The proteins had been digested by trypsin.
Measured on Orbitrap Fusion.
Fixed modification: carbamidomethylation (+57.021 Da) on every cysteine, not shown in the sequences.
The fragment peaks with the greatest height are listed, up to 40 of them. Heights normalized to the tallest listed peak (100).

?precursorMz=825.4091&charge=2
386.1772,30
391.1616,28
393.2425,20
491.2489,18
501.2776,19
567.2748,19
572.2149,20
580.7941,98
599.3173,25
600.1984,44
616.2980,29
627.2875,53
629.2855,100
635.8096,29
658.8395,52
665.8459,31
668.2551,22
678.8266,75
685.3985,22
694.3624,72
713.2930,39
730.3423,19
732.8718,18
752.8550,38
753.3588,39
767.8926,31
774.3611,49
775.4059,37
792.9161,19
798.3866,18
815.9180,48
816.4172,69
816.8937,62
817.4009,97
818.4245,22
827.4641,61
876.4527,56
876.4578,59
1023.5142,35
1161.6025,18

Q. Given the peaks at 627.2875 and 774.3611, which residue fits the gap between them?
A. The spacing of 147.0736 matches phenylalanine (F), whose residue mass is 147.0684.

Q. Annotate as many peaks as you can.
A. b4 at 391.1616 | y3 at 393.2425 | y10++ at 580.7941 | b6 at 627.2875 | b12++ at 629.2855 | y12++ at 658.8395 | b13++ at 678.8266 | y13++ at 694.3624 | y14++ at 767.8926 | b7 at 774.3611 | y7 at 775.4059 | precursor-NH3++ at 816.8937 | precursor-NH3++ 13C at 817.4009 | y8 at 876.4578 | y9 at 1023.5142

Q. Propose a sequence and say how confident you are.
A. DFAGVHFTGSTHVFK
ID confidence: 0.99

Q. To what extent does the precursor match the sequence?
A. The calculated value is m/z 825.4072, and the resulting error is +2.3 ppm.

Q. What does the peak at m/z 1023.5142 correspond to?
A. The ion observed at m/z 1023.5142 is y9. It represents the last 9 residues (FTGSTHVFK), charge 1+.

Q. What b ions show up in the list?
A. b4, b6, b7, b12 and b13.

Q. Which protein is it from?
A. L-glutamate gamma-semialdehyde dehydrogenase (rocA, A0AAC9CY02, Flavobacterium anhuiense), residues 257 to 271 (other genes whose proteins hold it: 1).